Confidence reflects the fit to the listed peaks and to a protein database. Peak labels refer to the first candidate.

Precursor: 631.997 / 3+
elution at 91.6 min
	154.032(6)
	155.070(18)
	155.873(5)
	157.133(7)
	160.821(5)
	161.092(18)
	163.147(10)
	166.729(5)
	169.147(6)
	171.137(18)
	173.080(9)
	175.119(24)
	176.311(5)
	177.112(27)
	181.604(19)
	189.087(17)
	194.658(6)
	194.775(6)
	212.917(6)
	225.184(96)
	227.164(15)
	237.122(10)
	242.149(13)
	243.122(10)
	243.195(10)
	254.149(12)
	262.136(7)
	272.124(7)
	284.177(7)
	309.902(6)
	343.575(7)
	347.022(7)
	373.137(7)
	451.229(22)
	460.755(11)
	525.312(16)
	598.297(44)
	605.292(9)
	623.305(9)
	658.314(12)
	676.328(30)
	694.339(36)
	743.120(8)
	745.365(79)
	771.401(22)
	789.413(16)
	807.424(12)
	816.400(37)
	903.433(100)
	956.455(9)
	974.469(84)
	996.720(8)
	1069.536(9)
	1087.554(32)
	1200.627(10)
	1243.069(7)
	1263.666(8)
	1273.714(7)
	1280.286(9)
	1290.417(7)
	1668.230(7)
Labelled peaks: 161.092 a2, 175.119 y1, 189.087 b2, 242.149 AVA internal, 262.136 a3, 272.124 b3-H2O, 451.229 y3, 598.297 y4, 605.292 b6-H2O, 623.305 b6, 676.328 b7-H2O, 694.339 b7, 745.365 y5, 789.413 b8-H2O, 807.424 b8, 816.400 y6, 903.433 y7, 956.455 y8-H2O, 974.469 y8, 1069.536 y9-H2O, 1087.554 y9, 1200.627 y10
Peptide call: TSTYAVAIIASAFFFER (prob. 99%)
Modified residues: none | Calculated monoisotopic mass: 1892.9672 Da | Share of listed intensity explained: 57% | Bond coverage: 11 of 16 | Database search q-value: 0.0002 | Neutral mass: 1892.969 Da

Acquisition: The sample derives from Drosophila melanogaster. Protein cleavage by trypsin. The mass spectrometer used was Orbitrap Eclipse, with HCD as the fragmentation method.